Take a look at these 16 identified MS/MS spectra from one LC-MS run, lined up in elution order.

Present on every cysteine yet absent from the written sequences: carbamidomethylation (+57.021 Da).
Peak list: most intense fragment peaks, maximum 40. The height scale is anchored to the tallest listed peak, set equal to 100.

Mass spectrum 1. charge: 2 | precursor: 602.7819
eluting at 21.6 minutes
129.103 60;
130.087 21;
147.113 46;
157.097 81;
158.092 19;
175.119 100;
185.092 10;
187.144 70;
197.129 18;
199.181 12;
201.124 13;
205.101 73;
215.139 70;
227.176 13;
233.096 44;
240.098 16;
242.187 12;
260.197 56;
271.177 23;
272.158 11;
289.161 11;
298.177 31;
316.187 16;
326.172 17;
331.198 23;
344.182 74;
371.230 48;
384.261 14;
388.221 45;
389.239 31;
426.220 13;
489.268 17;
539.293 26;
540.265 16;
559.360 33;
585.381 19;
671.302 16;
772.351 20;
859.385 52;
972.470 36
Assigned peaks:
175.119 y1 +R
289.161 y3 +GG
426.220 y4 +H
540.265 y5 +N
671.302 y6 +M
772.351 y7 +T
859.385 y8 +S
972.470 y9 +L
233.096 b2 +TM
158.092 y1-NH3
205.101 a2
Proposed peptides:
- TMLSTMNHGGR (0.99)

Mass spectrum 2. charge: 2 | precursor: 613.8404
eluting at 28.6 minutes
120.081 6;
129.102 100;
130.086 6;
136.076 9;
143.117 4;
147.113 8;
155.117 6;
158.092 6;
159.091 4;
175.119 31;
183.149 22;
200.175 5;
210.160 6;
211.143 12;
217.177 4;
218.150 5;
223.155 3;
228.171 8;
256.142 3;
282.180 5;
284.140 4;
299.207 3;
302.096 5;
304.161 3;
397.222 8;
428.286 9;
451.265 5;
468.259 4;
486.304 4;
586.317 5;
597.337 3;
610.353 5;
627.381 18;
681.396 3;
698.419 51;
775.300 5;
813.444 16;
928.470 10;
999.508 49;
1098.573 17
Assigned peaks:
175.119 y1 +R
304.161 y2 +E
627.381 y5 +PLI
698.419 y6 +A
813.444 y7 +D
928.470 y8 +D
999.508 y9 +A
1098.573 y10 +V
228.171 b2 +KV
299.207 b3 +A
158.092 y1-NH3
610.353 y5-NH3
681.396 y6-NH3
210.160 b2-H2O
211.143 b2-NH3
282.180 b3-NH3
200.175 a2
302.096 internal ADD
Proposed peptides:
- KVADDAPLIER (0.99)

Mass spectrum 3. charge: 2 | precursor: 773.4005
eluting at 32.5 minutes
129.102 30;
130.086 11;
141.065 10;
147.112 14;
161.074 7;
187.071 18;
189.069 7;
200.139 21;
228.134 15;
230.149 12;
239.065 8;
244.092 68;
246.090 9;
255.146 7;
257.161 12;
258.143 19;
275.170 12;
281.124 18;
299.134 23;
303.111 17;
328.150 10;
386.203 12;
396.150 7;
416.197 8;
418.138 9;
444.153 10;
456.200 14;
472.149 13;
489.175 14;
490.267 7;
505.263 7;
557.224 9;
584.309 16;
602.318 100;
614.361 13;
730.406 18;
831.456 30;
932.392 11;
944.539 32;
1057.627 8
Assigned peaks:
147.112 y1 +K
275.170 y2 +Q
505.263 y4 +TE
602.318 y5 +P
730.406 y6 +K
831.456 y7 +T
944.539 y8 +I
1057.627 y9 +I
187.071 b2 +AD
244.092 b3 +G
489.175 b5 +MN
129.102 y1-H2O
130.086 y1-NH3
257.161 y2-H2O
258.143 y2-NH3
386.203 y3-H2O
472.149 b5-NH3
161.074 internal GM-CO
189.069 internal GM
200.139 internal NI-CO
228.134 internal NI
230.149 internal TK
246.090 internal MN
303.111 internal GMN
328.150 internal PTE
416.197 internal GMNI
418.138 internal DGMN
Proposed peptides:
- ADGMNIITKPTEQK (0.99)

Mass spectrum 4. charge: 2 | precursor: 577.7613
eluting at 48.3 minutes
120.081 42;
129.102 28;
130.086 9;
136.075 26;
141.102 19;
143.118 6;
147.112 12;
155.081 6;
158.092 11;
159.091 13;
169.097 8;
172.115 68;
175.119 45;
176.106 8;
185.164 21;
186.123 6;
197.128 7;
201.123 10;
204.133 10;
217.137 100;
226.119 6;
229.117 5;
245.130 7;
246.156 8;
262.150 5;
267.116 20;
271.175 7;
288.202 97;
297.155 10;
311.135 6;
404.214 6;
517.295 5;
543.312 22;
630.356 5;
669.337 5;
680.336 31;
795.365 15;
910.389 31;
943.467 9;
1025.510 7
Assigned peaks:
175.119 y1 +R
288.202 y2 +I
680.336 y6
795.365 y7 +D
910.389 y8 +D
245.130 b2 +MI
158.092 y1-NH3
271.175 y2-NH3
217.137 a2
201.123 internal ID-CO
229.117 internal ID
136.075 imm. Y
Proposed peptides:
- MIDDGGYDIR (0.99)

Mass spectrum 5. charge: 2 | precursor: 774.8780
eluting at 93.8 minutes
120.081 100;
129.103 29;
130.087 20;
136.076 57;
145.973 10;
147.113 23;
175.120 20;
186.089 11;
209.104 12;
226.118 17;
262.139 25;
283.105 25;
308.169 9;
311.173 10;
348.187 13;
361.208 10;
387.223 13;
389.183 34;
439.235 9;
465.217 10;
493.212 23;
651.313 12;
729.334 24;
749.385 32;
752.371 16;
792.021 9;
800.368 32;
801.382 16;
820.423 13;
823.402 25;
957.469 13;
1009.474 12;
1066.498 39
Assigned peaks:
147.113 y1 +K
262.139 y2 +D
361.208 y3 +V
749.385 y6 +PYQ
820.423 y7 +A
957.469 y8 +H
493.212 b4
729.334 b6 +VH
800.368 b7 +A
129.103 y1-H2O
130.087 y1-NH3
465.217 a4
209.104 internal HA
308.169 internal VHA
389.183 internal PYQ
120.081 imm. F
136.076 imm. Y
Proposed peptides:
- [-17.0265]-QAYFVHAPYQVDK (0.99)

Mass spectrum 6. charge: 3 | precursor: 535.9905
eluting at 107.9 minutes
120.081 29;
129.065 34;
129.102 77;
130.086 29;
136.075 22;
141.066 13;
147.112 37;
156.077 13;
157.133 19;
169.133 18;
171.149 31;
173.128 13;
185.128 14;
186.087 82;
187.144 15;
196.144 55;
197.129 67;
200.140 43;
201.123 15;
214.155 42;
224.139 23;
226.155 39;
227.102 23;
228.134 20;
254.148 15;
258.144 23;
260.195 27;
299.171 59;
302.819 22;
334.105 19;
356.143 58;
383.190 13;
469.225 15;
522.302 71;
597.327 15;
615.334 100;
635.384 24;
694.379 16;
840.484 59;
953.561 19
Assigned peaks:
147.112 y1 +K
260.195 y2 +L
615.334 y5 +PEE
840.484 y7 +PK
953.561 y8 +L
129.102 y1-H2O
130.086 y1-NH3
597.327 y5-H2O
224.139 b2-H2O
522.302 b5-H2O
635.384 b6-H2O
214.155 a2
299.171 internal LAN
356.143 internal PEE
469.225 internal PEEL
694.379 internal PKPEEL
Proposed peptides:
- QILANILPKPEELK (0.90)

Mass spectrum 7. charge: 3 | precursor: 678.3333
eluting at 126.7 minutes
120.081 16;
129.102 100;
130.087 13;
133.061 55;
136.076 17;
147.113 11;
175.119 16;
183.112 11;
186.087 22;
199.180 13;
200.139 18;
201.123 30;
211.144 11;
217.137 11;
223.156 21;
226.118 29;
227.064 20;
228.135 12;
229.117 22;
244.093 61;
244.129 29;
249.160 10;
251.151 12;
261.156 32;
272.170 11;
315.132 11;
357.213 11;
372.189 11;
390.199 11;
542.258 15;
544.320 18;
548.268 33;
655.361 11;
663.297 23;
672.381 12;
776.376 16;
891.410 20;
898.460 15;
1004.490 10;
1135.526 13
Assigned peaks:
147.113 y1 +K
261.156 y2 +N
390.199 y3 +E
548.268 y5 +GT
663.297 y6 +D
776.376 y7 +L
891.410 y8 +D
1004.490 y9 +I
1135.526 y10 +M
244.093 b2 +DQ
315.132 b3 +A
542.258 b5 +NI
898.460 b8 +DKI
129.102 y1-H2O
130.087 y1-NH3
244.129 y2-NH3
372.189 y3-H2O
227.064 b2-NH3
186.087 internal AN
200.139 internal NI-CO
201.123 internal ID-CO
228.135 internal NI
229.117 internal ID
357.213 internal IDK
Proposed peptides:
- DQANIDKIMIDLDGTENK (0.99)

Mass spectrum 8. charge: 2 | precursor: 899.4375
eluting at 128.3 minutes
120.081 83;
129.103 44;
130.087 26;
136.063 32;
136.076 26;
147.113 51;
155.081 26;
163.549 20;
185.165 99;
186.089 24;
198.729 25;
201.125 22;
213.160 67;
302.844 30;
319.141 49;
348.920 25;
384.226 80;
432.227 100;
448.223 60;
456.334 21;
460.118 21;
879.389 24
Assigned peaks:
147.113 y1 +K
432.227 y4 +PGM
213.160 b2 +VI
384.226 b4 +NG
129.103 y1-H2O
130.087 y1-NH3
185.165 a2
155.081 internal PG
186.089 internal QG
319.141 internal NGF
120.081 imm. F
Proposed peptides:
- VINGFM[+15.9949]IQGGGFEPGMK (0.90)

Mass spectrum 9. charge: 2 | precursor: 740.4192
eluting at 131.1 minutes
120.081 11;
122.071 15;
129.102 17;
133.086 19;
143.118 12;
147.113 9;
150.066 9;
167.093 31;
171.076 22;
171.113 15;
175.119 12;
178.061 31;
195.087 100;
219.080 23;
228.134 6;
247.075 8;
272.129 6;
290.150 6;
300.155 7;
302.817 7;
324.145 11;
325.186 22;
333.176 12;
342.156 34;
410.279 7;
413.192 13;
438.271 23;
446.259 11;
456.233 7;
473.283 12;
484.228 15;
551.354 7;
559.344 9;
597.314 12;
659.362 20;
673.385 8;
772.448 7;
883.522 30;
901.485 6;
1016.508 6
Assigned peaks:
147.113 y1 +K
333.176 y3 +GE
446.259 y4 +L
559.344 y5 +L
673.385 y6 +N
883.522 y8 +PL
195.087 b2 +GH
342.156 b3 +F
413.192 b4 +A
484.228 b5 +A
597.314 b6 +L
129.102 y1-H2O
324.145 b3-H2O
167.093 a2
456.233 a5
143.118 internal LG-CO
171.113 internal LG
228.134 internal LN
290.150 internal FAA
300.155 internal LGE
325.186 internal PLN
438.271 internal LPLN
551.354 internal PLNLL
120.081 imm. F
Proposed peptides:
- GHFAALPLNLLGEK (0.99)
Likely co-fragmented peptide: DMTDDEIWALNR (2+), giving y1 175.119, b2 247.075, y4 473.283, y5 659.362, y6 772.448, y7 901.485, y8 1016.508

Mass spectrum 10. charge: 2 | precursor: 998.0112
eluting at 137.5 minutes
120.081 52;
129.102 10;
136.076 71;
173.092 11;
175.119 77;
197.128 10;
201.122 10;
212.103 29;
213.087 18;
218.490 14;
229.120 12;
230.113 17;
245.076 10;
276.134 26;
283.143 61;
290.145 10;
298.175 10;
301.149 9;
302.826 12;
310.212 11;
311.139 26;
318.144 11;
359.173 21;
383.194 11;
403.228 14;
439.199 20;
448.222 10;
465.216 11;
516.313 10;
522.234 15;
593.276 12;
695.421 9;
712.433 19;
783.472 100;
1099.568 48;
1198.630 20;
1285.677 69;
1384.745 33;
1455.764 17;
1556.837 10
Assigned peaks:
175.119 y1 +R
290.145 y2 +D
403.228 y3 +L
516.313 y4 +L
712.433 y6 +PV
783.472 y7 +A
1099.568 y10 +SND
1198.630 y11 +V
1285.677 y12 +S
1384.745 y13 +V
1455.764 y14 +A
1556.837 y15 +T
311.139 b2 +YF
439.199 b3 +Q
695.421 y6-NH3
522.234 b4-H2O
593.276 b5-H2O
283.143 a2
173.092 internal TA
197.128 internal PV
201.122 internal LD-CO
212.103 internal QT-H2O
229.120 internal LD
230.113 internal QT
276.134 internal FQ
301.149 internal QTA
310.212 internal PVL
383.194 internal DAPV
448.222 internal FQTA
120.081 imm. F
136.076 imm. Y
Proposed peptides:
- YFQTAVSVSNDAPVLLDR (0.99)

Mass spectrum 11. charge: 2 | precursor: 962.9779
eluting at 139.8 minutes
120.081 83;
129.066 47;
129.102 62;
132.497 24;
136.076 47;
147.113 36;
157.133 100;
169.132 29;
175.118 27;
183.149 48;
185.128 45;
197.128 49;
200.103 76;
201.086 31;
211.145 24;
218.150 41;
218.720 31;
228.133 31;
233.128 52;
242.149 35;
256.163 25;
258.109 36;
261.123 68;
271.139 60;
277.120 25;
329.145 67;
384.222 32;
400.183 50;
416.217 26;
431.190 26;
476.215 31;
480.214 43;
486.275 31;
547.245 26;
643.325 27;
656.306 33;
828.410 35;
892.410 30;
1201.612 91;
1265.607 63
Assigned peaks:
147.113 y1 +K
218.150 y2 +A
480.214 y4 +M[+15.9949]D
892.410 y8
1265.607 y11 +PYI
185.128 b2 +AI
256.163 b3 +A
384.222 b5 +GA
129.102 y1-H2O
1201.612 b12-NH3
157.133 a2
200.103 internal AGA
242.149 internal IAG
258.109 internal GAE
329.145 internal AGAE
120.081 imm. F
136.076 imm. Y
Proposed peptides:
- AIAGAEFPYINANIM[+15.9949]DAK (0.90)

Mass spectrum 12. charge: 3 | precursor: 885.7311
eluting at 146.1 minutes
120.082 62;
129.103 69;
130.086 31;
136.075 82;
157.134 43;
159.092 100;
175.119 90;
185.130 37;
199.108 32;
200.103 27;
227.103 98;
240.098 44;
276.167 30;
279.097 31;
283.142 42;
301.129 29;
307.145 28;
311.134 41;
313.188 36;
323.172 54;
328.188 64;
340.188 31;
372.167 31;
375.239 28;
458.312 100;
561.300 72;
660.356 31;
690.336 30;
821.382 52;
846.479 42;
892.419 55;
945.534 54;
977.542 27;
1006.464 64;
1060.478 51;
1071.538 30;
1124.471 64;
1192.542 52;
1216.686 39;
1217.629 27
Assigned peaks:
175.119 y1 +R
276.167 y2 +T
375.239 y3 +V
561.300 y5 +GE
690.336 y6 +E
821.382 y7 +M
892.419 y8 +A
1006.464 y9 +N
1192.542 y10 +W
1124.471 b9
1060.478 b9-CH4SO
340.188 internal PEL
372.167 internal WNA
136.075 imm. Y
159.092 imm. W
Proposed peptides:
- REM[+15.9949]NIADYDPELWNAMEGEVTR (0.90)

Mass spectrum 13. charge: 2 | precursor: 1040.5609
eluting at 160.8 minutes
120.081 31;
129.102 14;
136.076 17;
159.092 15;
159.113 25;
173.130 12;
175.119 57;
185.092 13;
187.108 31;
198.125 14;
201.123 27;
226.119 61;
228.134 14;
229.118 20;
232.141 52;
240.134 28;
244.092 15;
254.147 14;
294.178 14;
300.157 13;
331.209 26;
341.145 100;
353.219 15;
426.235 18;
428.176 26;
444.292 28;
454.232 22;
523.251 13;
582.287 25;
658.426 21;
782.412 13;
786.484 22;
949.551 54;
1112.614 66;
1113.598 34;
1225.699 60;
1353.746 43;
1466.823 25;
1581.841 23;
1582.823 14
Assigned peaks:
175.119 y1 +R
232.141 y2 +G
331.209 y3 +V
444.292 y4 +L
658.426 y6 +TL
786.484 y7 +Q
949.551 y8 +Y
1112.614 y9 +Y
1225.699 y10 +L
1353.746 y11 +Q
1466.823 y12 +L
1581.841 y13 +D
187.108 b2 +SV
159.113 a2
185.092 internal SP
198.125 internal PQ-CO
201.123 internal DL-CO
226.119 internal PQ
229.118 internal DL
244.092 internal QD
341.145 internal PQD
428.176 internal SPQD
454.232 internal PQDL
582.287 internal PQDLQ
136.076 imm. Y
Proposed peptides:
- SVSPQDLQLYYQTLLVGR (0.99)

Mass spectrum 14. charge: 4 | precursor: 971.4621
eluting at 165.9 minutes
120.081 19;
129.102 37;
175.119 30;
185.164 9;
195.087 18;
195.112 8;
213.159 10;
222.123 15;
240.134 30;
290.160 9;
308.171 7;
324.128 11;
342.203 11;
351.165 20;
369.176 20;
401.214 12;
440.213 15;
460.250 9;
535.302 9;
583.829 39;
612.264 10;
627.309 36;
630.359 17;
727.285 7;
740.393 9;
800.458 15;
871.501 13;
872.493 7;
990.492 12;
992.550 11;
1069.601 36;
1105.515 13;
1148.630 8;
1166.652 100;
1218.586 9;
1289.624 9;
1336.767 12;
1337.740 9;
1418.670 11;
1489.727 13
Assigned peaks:
175.119 y1 +R
460.250 y4 +GID
630.359 y6 +GI
800.458 y8 +GL
871.501 y9 +A
1069.601 y11 +PT
535.302 y11^2
1166.652 y12 +P
583.829 y12^2
1336.767 y14 +GL
240.134 b2 +[-17.0265]-QK
369.176 b3 +E
440.213 b4 +A
612.264 b6 +GD
727.285 b7 +D
1148.630 y12-H2O
992.550 y20-NH3^2
222.123 b2-H2O
351.165 b3-H2O
195.087 internal HG
195.112 internal PP
308.171 internal HGL
324.128 internal EHG
120.081 imm. F
Proposed peptides:
- [-17.0265]-QKEAGDDEAMFFDHDYITALEHGLPPTAGLGIGIDR (0.90)

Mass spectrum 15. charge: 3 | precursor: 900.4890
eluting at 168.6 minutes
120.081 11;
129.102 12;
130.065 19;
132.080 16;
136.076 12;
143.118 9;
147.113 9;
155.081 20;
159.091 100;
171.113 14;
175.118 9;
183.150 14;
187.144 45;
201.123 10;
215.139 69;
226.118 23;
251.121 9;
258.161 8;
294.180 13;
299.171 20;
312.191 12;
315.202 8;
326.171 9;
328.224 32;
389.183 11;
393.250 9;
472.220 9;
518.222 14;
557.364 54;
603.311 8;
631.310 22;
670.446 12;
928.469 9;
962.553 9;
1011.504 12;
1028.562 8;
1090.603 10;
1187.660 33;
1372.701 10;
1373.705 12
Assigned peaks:
147.113 y1 +K
557.364 y5
670.446 y6 +L
962.553 y8 +YE
1090.603 y10 +GA
1187.660 y11 +P
171.113 b2 +IG
299.171 b3 +Q
928.469 b9
129.102 y1-H2O
1011.504 b10-H2O
143.118 a2
155.081 internal PG
187.144 internal IT-CO
201.123 internal TV
215.139 internal IT
226.118 internal PGA
294.180 internal PLT-H2O
312.191 internal PLT
389.183 internal PGAY
518.222 internal PGAYE
631.310 internal PGAYEL
136.076 imm. Y
159.091 imm. W
Proposed peptides:
- IGQVSSENITVVWVPGAYELPLTVK (0.90)

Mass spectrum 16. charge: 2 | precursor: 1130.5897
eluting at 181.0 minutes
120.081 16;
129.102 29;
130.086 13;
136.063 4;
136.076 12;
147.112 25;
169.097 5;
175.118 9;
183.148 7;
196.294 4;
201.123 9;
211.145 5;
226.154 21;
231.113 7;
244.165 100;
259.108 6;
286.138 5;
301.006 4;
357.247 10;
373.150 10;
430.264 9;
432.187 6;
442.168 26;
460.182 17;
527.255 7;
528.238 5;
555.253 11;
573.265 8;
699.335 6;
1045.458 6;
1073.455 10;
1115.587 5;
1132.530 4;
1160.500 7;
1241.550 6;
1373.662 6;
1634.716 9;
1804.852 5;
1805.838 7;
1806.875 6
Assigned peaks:
147.112 y1 +K
244.165 y2 +P
357.247 y3 +I
259.108 b2 +[-17.0265]-QF
373.150 b3 +N
460.182 b4 +S
573.265 b5 +I
1073.455 b9
1160.500 b10 +S
1804.852 b16
129.102 y1-H2O
130.086 y1-NH3
226.154 y2-H2O
442.168 b4-H2O
555.253 b5-H2O
1241.550 b11-H2O
231.113 a2
432.187 a4
183.148 internal IP-CO
201.123 internal SI
211.145 internal IP
286.138 internal DLG
120.081 imm. F
Proposed peptides:
- [-17.0265]-QFNSITDFHSVLFDLGVIPK (0.99)

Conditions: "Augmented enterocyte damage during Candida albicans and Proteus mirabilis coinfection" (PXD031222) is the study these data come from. Species listed for the study: Candida albicans and Proteus mirabilis HI4320. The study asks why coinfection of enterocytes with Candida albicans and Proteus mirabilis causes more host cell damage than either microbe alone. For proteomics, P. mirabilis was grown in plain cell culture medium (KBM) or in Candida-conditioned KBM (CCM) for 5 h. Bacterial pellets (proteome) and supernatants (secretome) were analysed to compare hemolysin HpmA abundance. Experimental condition: strain: HI4320; medium: KBM cell culture medium; treatment: none (unconditioned medium); time: 5 h. The protein sample was treated with trypsin for digestion. The spectra were recorded on Q Exactive HF.